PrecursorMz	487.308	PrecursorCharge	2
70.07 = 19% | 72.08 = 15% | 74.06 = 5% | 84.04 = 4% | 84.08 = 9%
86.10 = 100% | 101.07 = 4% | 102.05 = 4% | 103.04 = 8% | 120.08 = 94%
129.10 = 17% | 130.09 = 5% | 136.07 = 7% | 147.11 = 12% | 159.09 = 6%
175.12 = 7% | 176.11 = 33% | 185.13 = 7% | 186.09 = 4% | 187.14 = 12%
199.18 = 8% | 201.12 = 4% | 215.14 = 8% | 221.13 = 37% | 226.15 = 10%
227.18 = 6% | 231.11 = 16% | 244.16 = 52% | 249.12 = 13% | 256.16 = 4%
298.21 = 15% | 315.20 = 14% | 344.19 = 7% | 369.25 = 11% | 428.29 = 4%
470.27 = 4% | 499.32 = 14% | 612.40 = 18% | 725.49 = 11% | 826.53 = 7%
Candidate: FTILALAPK
Probability: 99%
Could also be: n/a
Mods: none
Elemental formula: C48H80N10O11
Share of listed intensity explained: 84%
Bonds covered: 8 of 8
Precursor neutral mass: 972.601 Da
Ion assignments: 70.07 = immonium P | 74.06 = immonium T | 84.08 = immonium K-NH3 | 86.10 = immonium L/I | 120.08 = immonium F | 129.10 = y1-H2O | 130.09 = y1-NH3 | 147.11 = y1 | 185.13 = LA internal | 187.14 = TI-CO internal | 199.18 = IL-CO internal | 215.14 = TI internal | 221.13 = a2 | 226.15 = y2-H2O | 227.18 = IL internal | 231.11 = b2-H2O | 244.16 = y2 | 249.12 = b2 | 256.16 = ALA internal | 298.21 = ILA internal | 315.20 = y3 | 344.19 = b3-H2O | 369.25 = LALA internal | 428.29 = y4 | 499.32 = y5 | 612.40 = y6 | 725.49 = y7 | 826.53 = y8

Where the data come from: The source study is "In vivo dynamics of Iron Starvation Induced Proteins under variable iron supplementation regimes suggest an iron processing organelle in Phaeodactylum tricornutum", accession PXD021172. The specimen is from Phaeodactylum tricornutum. The sample: material: cells. Protease: trypsin. The experiment used Q Exactive Plus as its mass spectrometer.